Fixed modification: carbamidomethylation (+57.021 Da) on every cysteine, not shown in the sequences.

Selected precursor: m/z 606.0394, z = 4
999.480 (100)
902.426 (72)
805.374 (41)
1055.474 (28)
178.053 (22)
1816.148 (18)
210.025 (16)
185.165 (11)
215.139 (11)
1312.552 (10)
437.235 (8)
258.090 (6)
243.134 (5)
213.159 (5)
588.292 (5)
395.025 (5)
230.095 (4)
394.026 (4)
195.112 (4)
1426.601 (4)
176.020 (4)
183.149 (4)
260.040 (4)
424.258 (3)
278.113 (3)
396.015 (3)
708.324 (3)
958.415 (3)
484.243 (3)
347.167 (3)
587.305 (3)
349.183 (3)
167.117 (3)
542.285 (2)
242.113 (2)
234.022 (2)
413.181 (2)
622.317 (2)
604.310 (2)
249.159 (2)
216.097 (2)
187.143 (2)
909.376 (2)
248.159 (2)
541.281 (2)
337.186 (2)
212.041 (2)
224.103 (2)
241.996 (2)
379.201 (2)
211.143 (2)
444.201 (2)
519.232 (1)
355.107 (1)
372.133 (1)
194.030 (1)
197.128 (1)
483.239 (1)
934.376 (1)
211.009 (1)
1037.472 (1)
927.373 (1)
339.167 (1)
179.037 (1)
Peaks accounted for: y3 +CHK at 444.201; y7 at 958.415; y8 +P at 1055.474; y10 +PC at 1312.552; y11 +N at 1426.601; b2 +LE at 243.134; b5 +PSG at 484.243; y8-18 at 1037.472; y8-18^2+ at 519.232; a2 at 215.139
Top hit: LEPSGPISTINPCPPCKECHK
P(correct): 90%
Could also be: none
Formula: C102H165N29O33S3; Calculated monoisotopic mass: 2420.1287 Da; Intensity explained: 14%; Backbone bonds with an ion: 7 of 20; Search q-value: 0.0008; Precursor neutral mass: 2420.128 Da; Order not fixed by the main ion series: L1-E2, P3-G5, P6-I10, P12-C13, P15-E18, C19-K21

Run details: The sample under study is from Mus musculus. Sample details: strain: C57BL/6J; material: testis; time: 8 weeks of age; extract: calmodulin immunoprecipitation eluate. The peptides come from proteins digested with trypsin. Mass spectrometer: Q Exactive HF. Fragment m/z values are singly charged equivalents where a charge could be assigned, and as recorded otherwise.